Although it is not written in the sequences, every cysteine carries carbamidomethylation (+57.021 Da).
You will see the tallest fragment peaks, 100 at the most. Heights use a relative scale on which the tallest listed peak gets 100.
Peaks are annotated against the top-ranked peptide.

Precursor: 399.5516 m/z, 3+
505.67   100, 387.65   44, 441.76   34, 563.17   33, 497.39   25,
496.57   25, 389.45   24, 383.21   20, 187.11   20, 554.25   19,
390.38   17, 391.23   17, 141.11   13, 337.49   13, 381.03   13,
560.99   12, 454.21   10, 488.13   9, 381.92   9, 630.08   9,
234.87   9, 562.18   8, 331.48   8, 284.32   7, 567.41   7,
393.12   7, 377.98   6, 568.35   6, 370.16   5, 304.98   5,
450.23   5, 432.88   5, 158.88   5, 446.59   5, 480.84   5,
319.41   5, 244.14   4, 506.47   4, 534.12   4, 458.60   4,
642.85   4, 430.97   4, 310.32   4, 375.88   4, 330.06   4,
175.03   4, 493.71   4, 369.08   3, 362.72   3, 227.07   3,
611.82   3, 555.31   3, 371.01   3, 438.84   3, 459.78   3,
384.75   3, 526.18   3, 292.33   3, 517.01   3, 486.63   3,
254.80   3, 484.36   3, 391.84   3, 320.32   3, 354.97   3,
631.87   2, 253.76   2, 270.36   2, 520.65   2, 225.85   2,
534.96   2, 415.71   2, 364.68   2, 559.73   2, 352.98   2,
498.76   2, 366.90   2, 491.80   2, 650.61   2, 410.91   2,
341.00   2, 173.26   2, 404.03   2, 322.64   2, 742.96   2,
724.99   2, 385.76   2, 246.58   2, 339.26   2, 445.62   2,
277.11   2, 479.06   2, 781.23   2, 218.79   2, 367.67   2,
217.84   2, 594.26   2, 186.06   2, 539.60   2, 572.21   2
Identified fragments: y1 +R 175.03, y3 +AH 383.21, y4 +A 454.21, y5 +I 567.41, y8^2 +TTI 441.76, y9^2 +Q 505.67, y9^3 337.49, y10^2 +D 563.17, b2 +AD 187.11, y10-18^2 554.25
Match: ADQTTIIAAHR [almost certain]
Chemical formula: C50H85N17O17
Monoisotopic mass: 1195.6309 Da
Precursor error: +1.7 ppm
Species: Trichococcus patagoniensis
Precursor neutral mass: 1195.633 Da
Order not shown by the fragments: T4-I6, A9-H10

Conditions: The sample was prepared from Trichococcus patagoniensis. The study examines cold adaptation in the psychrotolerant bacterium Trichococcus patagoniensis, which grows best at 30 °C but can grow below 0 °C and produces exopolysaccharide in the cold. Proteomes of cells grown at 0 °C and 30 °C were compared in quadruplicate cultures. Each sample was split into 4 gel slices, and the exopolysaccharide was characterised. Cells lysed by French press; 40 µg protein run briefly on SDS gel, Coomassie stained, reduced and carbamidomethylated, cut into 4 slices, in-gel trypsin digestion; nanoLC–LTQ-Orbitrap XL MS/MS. Conditions of this sample: strain: DSM 18806T; material: cells; treatment: growth at 30 °C; extract: French press lysate, in-gel tryptic digest; fraction: gel slice b. Proteolysis: trypsin. Peptides were fragmented with CID. Fragment tolerance: 0.5 m/z.